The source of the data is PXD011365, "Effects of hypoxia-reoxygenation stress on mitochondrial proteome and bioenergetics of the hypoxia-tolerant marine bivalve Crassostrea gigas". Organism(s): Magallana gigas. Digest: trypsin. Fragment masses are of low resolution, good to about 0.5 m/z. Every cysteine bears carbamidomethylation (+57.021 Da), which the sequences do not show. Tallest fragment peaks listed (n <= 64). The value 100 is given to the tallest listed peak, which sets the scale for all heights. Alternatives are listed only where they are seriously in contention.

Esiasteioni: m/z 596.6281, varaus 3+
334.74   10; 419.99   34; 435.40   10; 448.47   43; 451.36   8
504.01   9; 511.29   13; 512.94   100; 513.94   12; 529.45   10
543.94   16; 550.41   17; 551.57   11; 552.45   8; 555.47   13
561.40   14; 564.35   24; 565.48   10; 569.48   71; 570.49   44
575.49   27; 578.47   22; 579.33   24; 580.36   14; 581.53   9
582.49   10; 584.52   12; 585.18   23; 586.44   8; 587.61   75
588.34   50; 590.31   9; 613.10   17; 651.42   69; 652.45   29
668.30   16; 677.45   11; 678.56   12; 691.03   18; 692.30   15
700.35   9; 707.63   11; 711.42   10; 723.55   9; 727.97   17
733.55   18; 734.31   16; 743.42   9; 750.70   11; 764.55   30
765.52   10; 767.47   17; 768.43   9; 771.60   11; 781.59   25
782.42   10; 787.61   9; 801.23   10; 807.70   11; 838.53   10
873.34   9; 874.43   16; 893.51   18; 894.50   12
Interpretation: HYHETVQEISEFLR
Assignment confidence: almost certain
Modified residues: none; Chemical formula: C80H118N22O25; Precursor error: -0.8 ppm; Share of listed intensity explained: 42%; Precursor neutral mass: 1786.862 Da
Ions assigned: 334.74 b5^2; 435.40 y3; 448.47 b7^2; 511.29 y8^2; 512.94 b8^2; 564.35 y4; 565.48 y4 M+1; 569.48 b9^2; 613.10 b10^2; 651.42 y5; 652.45 y5 M+1; 668.30 b5; 677.45 b11^2; 764.55 y6; 765.52 y6 M+1; 767.47 b6; 768.43 b6 M+1; 807.70 b13^2; 893.51 y7; 894.50 y7 M+1